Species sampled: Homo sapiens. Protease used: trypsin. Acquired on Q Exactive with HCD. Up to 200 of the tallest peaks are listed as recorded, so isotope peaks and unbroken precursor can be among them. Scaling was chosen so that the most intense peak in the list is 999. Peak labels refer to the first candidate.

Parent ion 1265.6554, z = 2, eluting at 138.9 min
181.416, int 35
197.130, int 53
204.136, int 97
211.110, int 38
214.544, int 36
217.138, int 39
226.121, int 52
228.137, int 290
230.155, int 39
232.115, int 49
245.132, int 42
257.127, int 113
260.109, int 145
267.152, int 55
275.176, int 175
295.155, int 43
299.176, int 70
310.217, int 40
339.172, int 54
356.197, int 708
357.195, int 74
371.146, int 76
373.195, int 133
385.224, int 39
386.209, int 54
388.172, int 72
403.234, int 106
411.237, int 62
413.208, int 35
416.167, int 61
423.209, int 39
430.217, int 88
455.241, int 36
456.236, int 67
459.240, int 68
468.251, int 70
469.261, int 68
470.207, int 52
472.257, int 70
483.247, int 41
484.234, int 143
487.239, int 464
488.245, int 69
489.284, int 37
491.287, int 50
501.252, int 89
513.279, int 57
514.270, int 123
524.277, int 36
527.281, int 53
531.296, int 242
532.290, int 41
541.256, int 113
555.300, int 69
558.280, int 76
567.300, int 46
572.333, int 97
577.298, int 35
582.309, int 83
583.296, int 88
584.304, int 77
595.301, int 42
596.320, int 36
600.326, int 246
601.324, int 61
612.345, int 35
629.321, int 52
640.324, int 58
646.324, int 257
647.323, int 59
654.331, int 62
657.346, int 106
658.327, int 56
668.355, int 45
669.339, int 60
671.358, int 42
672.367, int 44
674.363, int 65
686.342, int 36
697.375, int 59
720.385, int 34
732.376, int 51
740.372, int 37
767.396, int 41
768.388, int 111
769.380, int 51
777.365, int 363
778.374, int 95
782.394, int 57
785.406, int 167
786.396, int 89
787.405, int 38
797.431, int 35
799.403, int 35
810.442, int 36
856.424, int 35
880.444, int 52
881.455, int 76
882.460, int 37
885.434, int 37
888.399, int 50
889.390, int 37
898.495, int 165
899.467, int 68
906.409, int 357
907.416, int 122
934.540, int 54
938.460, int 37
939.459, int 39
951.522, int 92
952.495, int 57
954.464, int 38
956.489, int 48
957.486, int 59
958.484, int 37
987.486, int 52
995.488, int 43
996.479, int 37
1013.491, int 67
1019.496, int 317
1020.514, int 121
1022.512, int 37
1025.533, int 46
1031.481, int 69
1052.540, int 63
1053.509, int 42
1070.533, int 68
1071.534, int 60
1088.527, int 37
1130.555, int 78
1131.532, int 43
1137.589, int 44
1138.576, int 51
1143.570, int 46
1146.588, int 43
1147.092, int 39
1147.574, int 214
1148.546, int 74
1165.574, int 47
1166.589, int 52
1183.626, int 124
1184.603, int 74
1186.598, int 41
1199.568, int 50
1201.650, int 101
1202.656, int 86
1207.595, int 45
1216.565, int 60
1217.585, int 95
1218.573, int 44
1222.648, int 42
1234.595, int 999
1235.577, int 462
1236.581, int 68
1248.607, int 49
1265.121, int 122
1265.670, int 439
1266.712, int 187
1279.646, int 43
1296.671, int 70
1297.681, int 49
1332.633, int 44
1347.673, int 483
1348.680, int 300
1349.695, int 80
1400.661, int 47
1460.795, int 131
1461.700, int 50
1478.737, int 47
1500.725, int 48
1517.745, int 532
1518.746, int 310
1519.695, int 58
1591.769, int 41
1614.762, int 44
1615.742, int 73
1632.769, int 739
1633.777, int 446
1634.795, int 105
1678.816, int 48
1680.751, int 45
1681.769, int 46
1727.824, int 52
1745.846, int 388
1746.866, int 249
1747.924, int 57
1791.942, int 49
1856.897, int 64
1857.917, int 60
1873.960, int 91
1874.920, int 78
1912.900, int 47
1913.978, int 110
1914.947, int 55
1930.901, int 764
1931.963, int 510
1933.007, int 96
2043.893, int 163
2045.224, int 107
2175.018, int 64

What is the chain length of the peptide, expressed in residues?
Residues: 23.

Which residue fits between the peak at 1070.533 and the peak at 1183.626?
Delta = 113.093; match: leucine or isoleucine (L/I) (residue mass 113.084).

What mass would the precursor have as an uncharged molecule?
Neutral mass = 2 × (m/z − 1.00728) = 2529.296 Da.

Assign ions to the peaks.
y2 = 204.136 | b2-17 = 211.110 | int. MI-28 = 217.138 | b2 = 228.137 | int. QM-28 = 232.115 | int. MI = 245.132 | int. QQ = 257.127 | int. QM = 260.109 | y3 = 275.176 | int. IGQ = 299.176 | b3-17 = 339.172 | b3 = 356.197 | int. QMI = 373.195 | y4-18 = 385.224 | y4-17 = 386.209 | int. QQM = 388.172 | y4 = 403.234 | int. QMIG = 430.217 | b4-17 = 470.207 | b4 = 487.239 | b4 M+1 = 488.245 | int. QQMI = 501.252 | y5-17 = 514.270 | y5 = 531.296 | a5 = 572.333 | b5-18 = 582.309 | b5-17 = 583.296 | b5 = 600.326 | b5 M+1 = 601.324 | b6-17 = 640.324 | y6 = 646.324 | y6 M+1 = 647.323 | b6 = 657.346 | b7-18 = 767.396 | b7-17 = 768.388 | y7 = 777.365 | y7 M+1 = 778.374 | b7 = 785.406 | b8-17 = 881.455 | b8-17 M+1 = 882.460 | y8-18 = 888.399 | y8-17 = 889.390 | b8 = 898.495 | y8 = 906.409 | y8 M+1 = 907.416 | y18-17^2+ = 957.486 | y9 = 1019.496 | b10-18 = 1052.540 | b10-17 = 1053.509 | b10 = 1070.533 | b10 M+1 = 1071.534 | y21-17^2+ = 1143.570 | b11-17 = 1166.589 | b11 = 1183.626 | y22-17^2+ = 1207.595 | y11-18 = 1216.565 | y11 = 1234.595 | y12 = 1347.673 | y12 M+1 = 1348.680 | y17 = 1873.960

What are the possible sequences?
  VQQMIGQIDGLISQLEMDQQAGK [confident]